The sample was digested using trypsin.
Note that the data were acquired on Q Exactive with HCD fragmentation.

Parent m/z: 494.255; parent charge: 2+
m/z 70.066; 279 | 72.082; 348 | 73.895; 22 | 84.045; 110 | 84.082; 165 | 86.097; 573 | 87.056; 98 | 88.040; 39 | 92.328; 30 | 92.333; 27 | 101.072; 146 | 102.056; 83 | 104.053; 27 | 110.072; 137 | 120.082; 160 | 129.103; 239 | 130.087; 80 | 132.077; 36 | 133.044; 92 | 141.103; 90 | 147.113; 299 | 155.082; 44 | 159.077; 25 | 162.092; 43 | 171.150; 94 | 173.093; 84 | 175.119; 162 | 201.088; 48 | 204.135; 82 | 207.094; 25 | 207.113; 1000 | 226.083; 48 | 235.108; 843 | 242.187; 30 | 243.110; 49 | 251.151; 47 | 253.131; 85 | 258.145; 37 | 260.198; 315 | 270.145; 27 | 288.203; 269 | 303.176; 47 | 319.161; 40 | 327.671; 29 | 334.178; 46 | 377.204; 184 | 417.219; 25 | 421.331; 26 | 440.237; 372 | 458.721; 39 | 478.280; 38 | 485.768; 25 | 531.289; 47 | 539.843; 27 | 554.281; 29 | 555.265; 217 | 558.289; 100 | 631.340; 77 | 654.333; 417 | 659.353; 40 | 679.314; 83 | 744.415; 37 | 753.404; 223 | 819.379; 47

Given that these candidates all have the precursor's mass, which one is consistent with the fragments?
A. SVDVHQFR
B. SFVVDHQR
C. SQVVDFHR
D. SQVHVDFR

Best fit: B

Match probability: 99%
Ion assignments:
m/z 72.082: imm(V)
m/z 84.045: imm(Q-NH3)
m/z 88.040: imm(D)
m/z 101.072: imm(Q)
m/z 110.072: imm(H)
m/z 120.082: imm(F)
m/z 175.119: y1
m/z 207.113: a2
m/z 235.108: b2
m/z 303.176: y2
m/z 319.161: y5-NH3++
m/z 327.671: y5++
m/z 334.178: b3
m/z 377.204: y6++
m/z 440.237: y3
m/z 555.265: y4
m/z 654.333: y5
m/z 753.404: y6